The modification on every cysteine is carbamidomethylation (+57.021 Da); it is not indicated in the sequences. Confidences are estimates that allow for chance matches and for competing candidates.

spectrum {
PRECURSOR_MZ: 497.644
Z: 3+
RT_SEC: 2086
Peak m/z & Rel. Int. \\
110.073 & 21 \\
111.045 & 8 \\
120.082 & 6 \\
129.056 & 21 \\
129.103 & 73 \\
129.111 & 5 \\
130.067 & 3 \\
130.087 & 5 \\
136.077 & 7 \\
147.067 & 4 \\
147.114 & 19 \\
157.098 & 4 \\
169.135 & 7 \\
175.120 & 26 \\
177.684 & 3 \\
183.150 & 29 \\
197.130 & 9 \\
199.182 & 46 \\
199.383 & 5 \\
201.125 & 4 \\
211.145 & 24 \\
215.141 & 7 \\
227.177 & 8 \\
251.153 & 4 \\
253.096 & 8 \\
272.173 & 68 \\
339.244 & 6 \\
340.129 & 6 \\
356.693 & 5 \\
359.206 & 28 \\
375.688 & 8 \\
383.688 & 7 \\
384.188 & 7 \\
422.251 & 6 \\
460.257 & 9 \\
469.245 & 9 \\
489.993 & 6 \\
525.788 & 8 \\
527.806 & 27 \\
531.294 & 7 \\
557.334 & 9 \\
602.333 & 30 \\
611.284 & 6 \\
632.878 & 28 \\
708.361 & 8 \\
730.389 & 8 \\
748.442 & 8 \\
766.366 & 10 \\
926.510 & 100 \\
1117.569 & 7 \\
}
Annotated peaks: y1 +R = 175.120, y3 +PS = 359.206, y4 +T = 460.257, y5 +A = 531.294, y6 +A = 602.333, y7 +Q = 730.389, y9 +PV = 926.510, y10++ +K = 527.806, y12++ +PL = 632.878, y12+++ = 422.251, b2 +LL = 227.177, y7-H2O++ = 356.693, a2 = 199.182, internal-PV-CO = 169.135, internal-LP-CO = 183.150, internal-PV = 197.130, internal-LP = 211.145, internal-PLK = 339.244
Top candidate: LLPLKPVQAATPSR [99%]
Elemental formula: C68H119N19O18
Intensity explained: 52%
Backbone bonds with an ion: 9 of 13
Precursor neutral mass: 1489.910 Da
Order taken from the database: P3-L4, P6-V7, P12-S13

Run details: Source species: Homo sapiens. The digesting enzyme was trypsin. Fragmentation mode: HCD.